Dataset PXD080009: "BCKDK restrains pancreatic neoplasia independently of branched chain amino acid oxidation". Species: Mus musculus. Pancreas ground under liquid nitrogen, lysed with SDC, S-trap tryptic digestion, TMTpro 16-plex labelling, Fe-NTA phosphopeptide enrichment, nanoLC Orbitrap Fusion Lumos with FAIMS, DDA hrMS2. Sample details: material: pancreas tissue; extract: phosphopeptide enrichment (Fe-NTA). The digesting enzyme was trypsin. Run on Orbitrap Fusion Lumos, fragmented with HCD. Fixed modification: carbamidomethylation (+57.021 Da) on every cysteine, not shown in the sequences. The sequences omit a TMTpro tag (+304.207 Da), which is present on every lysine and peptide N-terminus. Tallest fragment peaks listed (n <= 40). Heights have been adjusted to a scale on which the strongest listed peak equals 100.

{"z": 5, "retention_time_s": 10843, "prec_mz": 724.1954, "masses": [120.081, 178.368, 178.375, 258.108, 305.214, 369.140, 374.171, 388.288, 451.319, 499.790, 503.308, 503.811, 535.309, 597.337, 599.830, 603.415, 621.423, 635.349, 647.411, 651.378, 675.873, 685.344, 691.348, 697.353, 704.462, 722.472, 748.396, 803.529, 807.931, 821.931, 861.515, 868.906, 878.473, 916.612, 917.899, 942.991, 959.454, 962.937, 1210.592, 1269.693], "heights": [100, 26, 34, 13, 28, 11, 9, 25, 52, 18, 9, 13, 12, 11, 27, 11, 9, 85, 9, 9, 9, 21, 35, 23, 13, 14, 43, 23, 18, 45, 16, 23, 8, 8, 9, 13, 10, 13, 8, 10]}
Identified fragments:
451.32 → y1 +K
621.42 → y3 +GI
704.46 → y4 +T[Dehydrated]
803.53 → y5 +V
916.61 → y6 +L
651.38 → b3 +QFA
861.52 → b5 +PI
499.79 → b6^2 +H
535.31 → b7^2 +A
599.83 → b8^2 +E
1269.69 → b9 +A
635.35 → b9^2
748.40 → b11^2 +PE
821.93 → b12^2 +F
878.47 → b13^2 +I
942.99 → b14^2 +E
603.42 → y3-H2O
258.11 → int(EQ)
374.17 → int(PEF)
120.08 → imm. F
305.21 → tag ion
Likeliest peptide: QFAPIHAEAPEFIEMSVEQEILVT[Dehydrated]GIK
Probability: 0.80
Also possible: none found
Observed mass: 3615.941 Da